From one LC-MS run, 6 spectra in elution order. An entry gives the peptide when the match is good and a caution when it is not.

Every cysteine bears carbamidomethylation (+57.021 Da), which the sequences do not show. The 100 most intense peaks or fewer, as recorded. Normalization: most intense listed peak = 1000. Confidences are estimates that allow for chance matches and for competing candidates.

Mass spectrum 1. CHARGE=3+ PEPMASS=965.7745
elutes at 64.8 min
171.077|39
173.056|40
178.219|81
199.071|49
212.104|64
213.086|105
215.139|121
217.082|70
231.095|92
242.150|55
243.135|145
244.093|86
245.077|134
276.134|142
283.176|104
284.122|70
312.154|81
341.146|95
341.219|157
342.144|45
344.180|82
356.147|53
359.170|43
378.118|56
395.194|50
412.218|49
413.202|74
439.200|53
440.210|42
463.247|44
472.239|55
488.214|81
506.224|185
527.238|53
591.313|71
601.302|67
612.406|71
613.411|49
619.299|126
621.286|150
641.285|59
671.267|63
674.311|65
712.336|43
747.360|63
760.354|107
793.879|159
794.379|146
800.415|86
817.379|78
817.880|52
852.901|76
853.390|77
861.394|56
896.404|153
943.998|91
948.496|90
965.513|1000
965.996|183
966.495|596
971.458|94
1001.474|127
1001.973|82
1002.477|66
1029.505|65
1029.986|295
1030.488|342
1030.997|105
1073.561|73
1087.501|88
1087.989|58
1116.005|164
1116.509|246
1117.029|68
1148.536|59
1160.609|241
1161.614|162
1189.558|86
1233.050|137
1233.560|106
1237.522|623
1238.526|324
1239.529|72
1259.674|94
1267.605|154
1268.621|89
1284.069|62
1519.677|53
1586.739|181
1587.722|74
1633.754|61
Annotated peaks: 1237.52 y15, 1519.68 y18 +PGK, 760.35 y18(2+), 1633.75 y20 +GG, 817.38 y20(2+), 852.90 y21(2+) +A, 896.40 y22(2+) +S, 1001.47 y24(2+) +PL, 1029.99 y25(2+) +G, 1087.50 y26(2+) +N[Deamidated], 1116.01 y27(2+) +G, 1189.56 y28(2+) +F, 1233.05 y29(2+) +S, 217.08 b2 +ES, 674.31 y16-H2O(2+), 199.07 b2-H2O, 312.15 b3-H2O, 413.20 b4-H2O, 212.10 internal GGP, 283.18 internal PGK, 817.88 y20(2+)+i, 1001.97 y24(2+)+i, 1002.48 y24(2+)+2i, 1030.49 y25(2+)+i, 1031.00 y25(2+)+2i, 1116.51 y27(2+)+i, 1233.56 y29(2+)+i, 1238.53 y15+i, 1239.53 y15+2i
Hits:
1. ESLTSFGN[Deamidated]GPLSAGGPGKPGGGGGGSGSSSMSR [90%]

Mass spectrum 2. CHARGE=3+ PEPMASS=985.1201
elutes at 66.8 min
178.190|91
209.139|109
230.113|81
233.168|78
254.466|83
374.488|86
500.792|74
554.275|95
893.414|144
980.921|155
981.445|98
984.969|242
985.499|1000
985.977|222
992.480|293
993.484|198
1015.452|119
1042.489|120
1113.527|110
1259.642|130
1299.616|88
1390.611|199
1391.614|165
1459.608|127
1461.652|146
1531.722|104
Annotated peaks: none
Hits: none found

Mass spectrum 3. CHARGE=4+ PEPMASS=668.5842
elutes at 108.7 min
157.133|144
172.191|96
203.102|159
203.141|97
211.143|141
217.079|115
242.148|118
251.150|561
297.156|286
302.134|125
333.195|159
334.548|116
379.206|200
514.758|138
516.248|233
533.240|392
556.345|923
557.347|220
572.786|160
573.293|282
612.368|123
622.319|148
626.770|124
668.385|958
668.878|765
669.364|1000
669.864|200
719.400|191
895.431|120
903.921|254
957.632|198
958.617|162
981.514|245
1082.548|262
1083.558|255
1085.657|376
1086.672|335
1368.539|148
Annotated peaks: 556.35 y5, 719.40 y6 +Y, 981.51 y8 +DF, 1082.55 y9 +T, 302.13 b3 +TEA, 516.25 b9(2+), 572.79 b10(2+) +L, 622.32 b11(2+) +V, 203.10 a2, 297.16 internal PAQ, 557.35 y5+i, 1083.56 y9+i
Hits:
1. TEALN[Deamidated]HHNLLVCSVTDFYPAQIK [45%]
2. TEALNHHN[Deamidated]LLVCSVTDFYPAQIK [40%]
The peaks do not settle the modification site.

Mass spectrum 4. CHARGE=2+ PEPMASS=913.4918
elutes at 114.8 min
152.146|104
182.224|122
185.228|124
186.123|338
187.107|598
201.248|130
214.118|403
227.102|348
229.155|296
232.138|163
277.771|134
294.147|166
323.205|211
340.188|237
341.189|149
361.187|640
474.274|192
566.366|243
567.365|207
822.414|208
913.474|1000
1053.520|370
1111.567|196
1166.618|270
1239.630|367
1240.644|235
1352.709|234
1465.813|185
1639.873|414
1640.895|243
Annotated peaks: 187.11 y2 +PA, 1111.57 y10, 1239.63 y12 +GA, 1352.71 y13 +I, 1465.81 y14 +I, 214.12 b2 +NV, 361.19 b3 +F, 474.27 b4 +I, 1639.87 b15, 1166.62 b11-NH3, 186.12 a2, 1240.64 y12+i
Hits:
1. NVFIIGATNRPDIIDPA [90%]

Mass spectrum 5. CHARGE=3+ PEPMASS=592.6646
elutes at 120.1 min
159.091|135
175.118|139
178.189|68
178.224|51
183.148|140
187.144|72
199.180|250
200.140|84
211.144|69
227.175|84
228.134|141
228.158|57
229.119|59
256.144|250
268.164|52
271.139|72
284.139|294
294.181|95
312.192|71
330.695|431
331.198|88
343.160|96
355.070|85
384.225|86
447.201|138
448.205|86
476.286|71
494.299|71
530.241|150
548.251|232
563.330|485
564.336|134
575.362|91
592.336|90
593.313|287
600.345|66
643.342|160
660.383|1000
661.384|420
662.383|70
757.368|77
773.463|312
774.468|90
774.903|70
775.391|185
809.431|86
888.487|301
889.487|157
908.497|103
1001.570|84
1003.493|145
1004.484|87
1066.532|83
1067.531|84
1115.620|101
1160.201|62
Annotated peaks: 175.12 y1 +R, 660.38 y5, 330.70 y5(2+), 773.46 y6 +I, 1001.57 y8 +LN[Deamidated], 775.39 b6, 888.49 b7 +L, 1003.49 b8 +N[Deamidated], 757.37 b6-H2O, 331.20 y5(2+)+i, 661.38 y5+i, 662.38 y5+2i, 774.47 y6+i, 889.49 b7+i
Hits:
1. MDKMRLLN[Deamidated]ILMQLR [55%]
2. MDKMRLLNILMQLR as its M+1 isotope [10%]
The extra dalton could be deamidation or an isotope peak.

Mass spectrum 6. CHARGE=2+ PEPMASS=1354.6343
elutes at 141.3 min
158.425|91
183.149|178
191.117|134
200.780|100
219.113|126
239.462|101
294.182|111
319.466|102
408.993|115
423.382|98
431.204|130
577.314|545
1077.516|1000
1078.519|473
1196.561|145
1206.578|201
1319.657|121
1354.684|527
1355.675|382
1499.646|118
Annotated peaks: 294.18 y2 +FK, 577.31 y4 +PW, 1077.52 y9, 1206.58 y10 +E, 1319.66 y11 +L, 219.11 b2 +AF, 191.12 a2, 1078.52 y9+i
Hits:
1. AFVPISGWNGDNMLEPSANMPWFK [90%]

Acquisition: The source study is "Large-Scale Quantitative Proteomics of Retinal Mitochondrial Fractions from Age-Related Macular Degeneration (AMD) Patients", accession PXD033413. Sample: Homo sapiens. Experimental condition: material: retinal pigment epithelium, organelle-enriched fraction; clinical group: early AMD (Minnesota Grading System stage 2). Peptides were produced with trypsin as the protease. MS/MS acquired on Orbitrap Fusion Lumos.